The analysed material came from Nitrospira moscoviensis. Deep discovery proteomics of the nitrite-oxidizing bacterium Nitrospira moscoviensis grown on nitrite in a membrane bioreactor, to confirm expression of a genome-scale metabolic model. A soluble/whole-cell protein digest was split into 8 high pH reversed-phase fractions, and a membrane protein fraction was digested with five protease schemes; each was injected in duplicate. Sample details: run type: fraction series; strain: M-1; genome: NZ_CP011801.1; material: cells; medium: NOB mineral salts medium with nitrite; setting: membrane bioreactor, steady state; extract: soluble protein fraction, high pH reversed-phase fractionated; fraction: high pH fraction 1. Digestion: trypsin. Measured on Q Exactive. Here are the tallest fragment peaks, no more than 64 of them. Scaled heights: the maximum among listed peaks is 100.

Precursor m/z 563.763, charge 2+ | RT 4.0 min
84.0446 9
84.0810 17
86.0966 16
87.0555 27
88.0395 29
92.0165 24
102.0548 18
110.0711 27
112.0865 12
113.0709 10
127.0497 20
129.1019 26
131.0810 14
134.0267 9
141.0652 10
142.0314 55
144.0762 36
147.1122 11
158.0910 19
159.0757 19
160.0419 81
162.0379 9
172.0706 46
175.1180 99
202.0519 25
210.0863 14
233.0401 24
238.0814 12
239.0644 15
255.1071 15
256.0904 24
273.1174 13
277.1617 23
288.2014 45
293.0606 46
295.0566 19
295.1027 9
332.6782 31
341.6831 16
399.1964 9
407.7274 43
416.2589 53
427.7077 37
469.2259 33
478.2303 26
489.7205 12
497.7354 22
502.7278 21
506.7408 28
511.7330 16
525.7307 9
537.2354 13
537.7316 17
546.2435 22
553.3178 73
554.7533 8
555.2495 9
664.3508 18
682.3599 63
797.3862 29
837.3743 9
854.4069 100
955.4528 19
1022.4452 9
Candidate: NGTGDEHQLR
Estimated confidence: very high
Modified residues: none
Elemental formula: C44H71N17O18
Cleavages seen: 9 of 9
From protein: Uncharacterized protein (NITMOv2_3415, A0A0K2GGR2)
Species: Nitrospira moscoviensis
Precursor neutral mass: 1125.511 Da
Residues whose order the peaks leave open: none
Explained peaks: 854.41 [y7], 175.12 [y1], 553.32 [y4], 682.36 [y5], 416.26 [y3], 172.07 [b2], 288.20 [y2], 427.71 [y7^2], 144.08 [a2], 469.23 [y8-H2O^2], 332.68 [y5-H2O^2], 88.04 [D immonium], 797.39 [y6], 506.74 [y9^2], 110.07 [H immonium], 87.06 [a1], 478.23 [y8^2], 256.09 [b3-NH3], 497.74 [y9-H2O^2], 159.08 [GT internal], 158.09 [y1-NH3], 955.45 [y8], 664.35 [y5-H2O], 102.05 [E immonium], 341.68 [y5^2], 86.10 [L/I immonium], 255.11 [b3-H2O], 131.08 [GT-CO internal], 273.12 [b3], 112.09 [R-NH3 immonium], 141.07 [GT-H2O internal], 84.04 [E-H2O immonium], 399.20 [y6^2], 555.25 [precursor-NH3^2], 837.37 [y7-NH3], 554.75 [precursor-H2O^2]